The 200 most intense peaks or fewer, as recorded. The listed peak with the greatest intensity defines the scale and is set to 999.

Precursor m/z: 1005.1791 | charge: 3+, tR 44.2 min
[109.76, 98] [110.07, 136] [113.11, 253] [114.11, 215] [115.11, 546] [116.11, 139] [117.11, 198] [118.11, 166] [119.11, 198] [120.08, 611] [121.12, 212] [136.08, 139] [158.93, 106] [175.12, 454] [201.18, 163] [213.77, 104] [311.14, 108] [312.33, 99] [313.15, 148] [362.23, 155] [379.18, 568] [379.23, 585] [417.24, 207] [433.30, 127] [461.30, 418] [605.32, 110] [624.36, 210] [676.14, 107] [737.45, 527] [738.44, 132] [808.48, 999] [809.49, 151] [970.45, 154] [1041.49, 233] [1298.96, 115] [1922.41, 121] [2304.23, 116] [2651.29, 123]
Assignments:
110.07 imm H
113.11 tag reporter
114.11 tag reporter
115.11 tag reporter
116.11 tag reporter
117.11 tag reporter
118.11 tag reporter
119.11 tag reporter
121.12 tag reporter
136.08 imm Y
175.12 y1
313.15 int(PSQ)
362.23 b1
417.24 y3
433.30 a2
461.30 b2
624.36 b3
737.45 b4
808.48 b5
809.49 b5 M+1
970.45 y8
1041.49 y9
Leading candidate: (itraq8)-GVYLAPSQFEAGFTSLAHTEADIER
Assignment confidence: 0.90
Theoretical neutral mass: 3012.5136 Da; Mass error: +0.6 ppm

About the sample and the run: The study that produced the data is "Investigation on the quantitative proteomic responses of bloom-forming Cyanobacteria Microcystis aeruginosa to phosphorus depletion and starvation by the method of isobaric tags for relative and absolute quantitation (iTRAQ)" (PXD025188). Taxon: Microcystis aeruginosa. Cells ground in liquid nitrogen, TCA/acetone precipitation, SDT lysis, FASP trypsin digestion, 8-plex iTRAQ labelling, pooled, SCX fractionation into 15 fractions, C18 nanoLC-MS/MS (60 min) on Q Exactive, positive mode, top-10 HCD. Recorded for this sample: strain: FACHB-905; material: cells; medium: BG-11 with varied phosphorus; time: 7 days; mixed conditions: phosphorus 5.4 mg/L (2 replicates), 0.054 mg/L (3 replicates), 0 mg/L (3 replicates); fraction: SCX fraction 8. Protease used: trypsin. The spectra come from Q Exactive HF, and fragmentation was by HCD.